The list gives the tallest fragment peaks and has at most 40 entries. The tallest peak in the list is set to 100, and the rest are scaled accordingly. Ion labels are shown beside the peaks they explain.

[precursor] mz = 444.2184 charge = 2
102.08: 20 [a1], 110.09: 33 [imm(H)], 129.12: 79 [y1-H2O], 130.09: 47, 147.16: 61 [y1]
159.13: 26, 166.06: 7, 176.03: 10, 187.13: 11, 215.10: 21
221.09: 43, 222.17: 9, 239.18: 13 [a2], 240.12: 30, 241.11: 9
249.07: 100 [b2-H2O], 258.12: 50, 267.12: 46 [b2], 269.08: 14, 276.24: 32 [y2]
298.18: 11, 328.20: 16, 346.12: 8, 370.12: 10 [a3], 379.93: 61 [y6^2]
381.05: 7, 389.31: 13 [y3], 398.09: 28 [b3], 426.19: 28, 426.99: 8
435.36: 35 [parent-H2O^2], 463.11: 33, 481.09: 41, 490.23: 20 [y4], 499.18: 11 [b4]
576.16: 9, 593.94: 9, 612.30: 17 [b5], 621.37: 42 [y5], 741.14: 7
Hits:
* EHMTLEK: very strong, 99%
Chemical formula: C37H62N10O13S
Mass error: +0.4 ppm
Intensity explained: 58%
Cleavages seen: 6 of 6
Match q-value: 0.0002

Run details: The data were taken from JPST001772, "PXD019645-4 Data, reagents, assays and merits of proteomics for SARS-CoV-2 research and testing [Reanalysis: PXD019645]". For digestion, trypsin was used. The instrument was Orbitrap Fusion Lumos. Expect fragment mass errors of up to 0.5 m/z.